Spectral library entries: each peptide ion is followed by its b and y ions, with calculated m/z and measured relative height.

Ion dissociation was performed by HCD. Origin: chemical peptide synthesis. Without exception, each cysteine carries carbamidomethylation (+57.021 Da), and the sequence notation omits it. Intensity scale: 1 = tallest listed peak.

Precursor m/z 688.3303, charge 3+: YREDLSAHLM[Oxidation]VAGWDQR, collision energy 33
175.119	0.334 <y1>
303.178	1.000 <y2>
418.201	0.038 <b7 2+>
418.204	0.038 <y3>
486.730	0.640 <b8 2+>
543.272	0.273 <b9 2+>
564.241	0.122 <b4>
604.284	0.030 <y4>
614.798	0.028 <y10 2+>
616.790	0.371 <b10 2+>
661.305	0.281 <y5>
666.324	0.125 <b11 2+>
677.325	0.034 <b5>
701.843	0.051 <b12 2+>
730.354	0.040 <b13 2+>
732.342	0.410 <y6>
764.357	0.073 <b6>
831.411	0.336 <y7>
835.394	0.706 <b7>
880.907	0.097 <b15 2+>
972.453	0.269 <b8>
978.446	0.136 <y8>
1085.537	0.058 <b9>
1091.530	0.081 <y9>

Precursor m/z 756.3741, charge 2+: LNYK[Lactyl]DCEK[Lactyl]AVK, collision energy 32
147.113	0.401 <y1>
228.134	1.000 <b2>
246.181	0.182 <y2>
317.218	0.212 <y3>
391.198	0.198 <b3>
517.334	0.192 <y4>
561.279	0.002 <y8 2+>
591.314	0.037 <b4>
598.269	0.004 <b8 2+>
646.377	0.107 <y5>
706.341	0.026 <b5>
921.435	0.003 <y7>
995.414	0.004 <b7>
1195.530	0.025 <b8>

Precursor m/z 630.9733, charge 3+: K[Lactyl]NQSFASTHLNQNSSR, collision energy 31
175.119	0.475 <y1>
315.166	0.639 <b2>
339.166	0.039 <b5 2+>
349.183	0.222 <y3>
418.201	0.111 <b7 2+>
443.225	0.370 <b3>
463.226	0.104 <y4>
478.239	0.201 <y8 2+>
572.279	0.214 <y10 2+>
591.284	0.246 <y5>
607.797	0.298 <y11 2+>
677.325	0.025 <b5>
681.331	0.606 <y12 2+>
705.327	0.589 <y6>
724.847	0.581 <y13 2+>
748.362	0.041 <b6>
788.877	0.705 <y14 2+>
815.384	0.091 <b14 2+>
818.411	1.000 <y7>
835.394	0.035 <b7>
845.898	0.370 <y15 2+>
955.470	0.120 <y8>
1056.518	0.050 <y9>
1143.550	0.069 <y10>
1214.587	0.037 <y11>

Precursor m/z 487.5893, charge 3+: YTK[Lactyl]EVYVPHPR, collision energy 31
175.119	0.266 <y1>
253.645	0.256 <y4 2+>
265.118	0.086 <b2>
272.172	0.304 <y2>
303.180	0.075 <y5 2+>
347.176	0.037 <b5 2+>
409.231	0.123 <y3>
434.245	0.030 <y7 2+>
506.283	1.000 <y4>
594.277	0.120 <b4>
598.825	0.040 <y9 2+>
605.352	0.124 <y5>
693.345	0.137 <b5>
768.415	0.137 <y6>
856.409	0.024 <b6>
867.484	0.073 <y7>
955.477	0.006 <b7>
996.526	0.075 <y8>

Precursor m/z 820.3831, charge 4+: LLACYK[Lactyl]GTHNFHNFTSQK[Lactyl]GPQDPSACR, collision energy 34
175.119	1.000 <y1>
227.175	0.601 <b2>
295.639	0.250 <y5 2+>
494.219	0.413 <y9 2+>
820.037	0.237 <y21 3+>
987.431	0.806 <y9>

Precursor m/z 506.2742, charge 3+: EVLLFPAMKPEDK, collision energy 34
147.113	0.069 <y1>
229.118	0.126 <b2>
262.140	0.170 <y2>
308.669	0.013 <y5 2+>
342.202	0.022 <b3>
374.189	0.011 <y6 2+>
391.182	0.017 <y3>
409.707	0.057 <y7 2+>
458.234	1.000 <y8 2+>
488.235	0.424 <y4>
531.768	0.283 <y9 2+>
588.310	0.014 <y10 2+>
616.330	0.103 <y5>
644.852	0.015 <y11 2+>
747.371	0.206 <y6>
818.408	0.298 <y7>
915.460	0.525 <y8>
1062.529	0.062 <y9>

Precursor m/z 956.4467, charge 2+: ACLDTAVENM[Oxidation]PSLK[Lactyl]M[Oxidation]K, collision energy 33
147.113	0.137 <y1>
294.148	0.432 <y2>
494.264	0.462 <y3>
607.348	0.148 <y4>
791.433	1.000 <y6>
938.469	0.099 <y7>
1052.511	0.177 <y8>
1181.554	0.256 <y9>
1280.622	0.120 <y10>

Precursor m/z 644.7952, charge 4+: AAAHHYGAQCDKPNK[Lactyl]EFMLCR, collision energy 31
143.081	0.389 <b2>
175.119	1.000 <y1>
214.119	0.057 <b3>
351.178	0.060 <b4>
354.664	0.143 <b7 2+>
363.675	0.054 <y5 2+>
390.183	0.079 <b8 2+>
454.212	0.106 <b9 2+>
708.321	0.270 <b7>
779.358	0.150 <b8>
899.408	0.014 <y13 2+>
1217.546	0.039 <y19 2+>

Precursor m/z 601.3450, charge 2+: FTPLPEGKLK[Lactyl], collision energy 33
219.134	0.007 <y1>
249.123	0.077 <b2>
346.176	0.007 <b3>
372.219	0.270 <y6 2+>
428.761	0.022 <y7 2+>
435.740	0.007 <b8 2+>
460.313	0.013 <y3>
477.287	0.034 <y8 2+>
517.334	0.094 <y4>
646.377	0.041 <y5>
743.430	1.000 <y6>
856.514	0.068 <y7>
870.472	0.007 <b8>
953.567	0.288 <y8>
983.556	0.009 <b9>

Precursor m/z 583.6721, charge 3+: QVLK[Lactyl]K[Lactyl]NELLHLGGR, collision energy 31
175.119	0.823 <y1>
228.134	0.653 <b2>
232.140	0.035 <y2>
270.156	0.205 <y5 2+>
289.162	0.572 <y3>
383.240	0.049 <y7 2+>
402.246	0.389 <y4>
428.250	0.180 <b6 2+>
447.761	0.130 <y8 2+>
504.783	0.340 <y9 2+>
539.305	1.000 <y5>
541.334	0.132 <b4>
604.841	0.550 <y10 2+>
605.856	0.068 <b9 2+>
652.389	0.384 <y6>
704.899	0.231 <y11 2+>
741.451	0.041 <b5>
761.441	0.276 <y12 2+>
765.473	0.287 <y7>
894.516	0.128 <y8>
1008.559	0.502 <y9>
1208.675	0.091 <y10>
1210.704	0.127 <b9>

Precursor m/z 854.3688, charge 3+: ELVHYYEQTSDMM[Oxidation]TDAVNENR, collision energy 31
175.119	0.450 <y1>
240.134	0.065 <b4 2+>
243.134	0.077 <b2>
289.162	0.316 <y2>
418.204	0.076 <y3>
467.719	0.034 <b7 2+>
479.261	0.313 <b4>
531.748	0.135 <b8 2+>
532.247	0.414 <y4>
582.272	0.047 <b9 2+>
625.788	0.062 <b10 2+>
631.316	0.438 <y5>
642.325	0.304 <b5>
656.269	0.051 <y11 2+>
683.302	0.065 <b11 2+>
699.785	0.032 <y12 2+>
702.353	0.584 <y6>
805.388	0.206 <b6>
817.380	0.439 <y7>
822.339	0.035 <b13 2+>
918.428	1.000 <y8>
934.430	0.289 <b7>
1015.430	0.043 <b17 2+>
1062.489	0.205 <b8>
1065.463	0.115 <y9>
1163.537	0.032 <b9>
1250.569	0.049 <b10>
1311.530	0.019 <y11>
1365.596	0.191 <b11>
1398.562	0.010 <y12>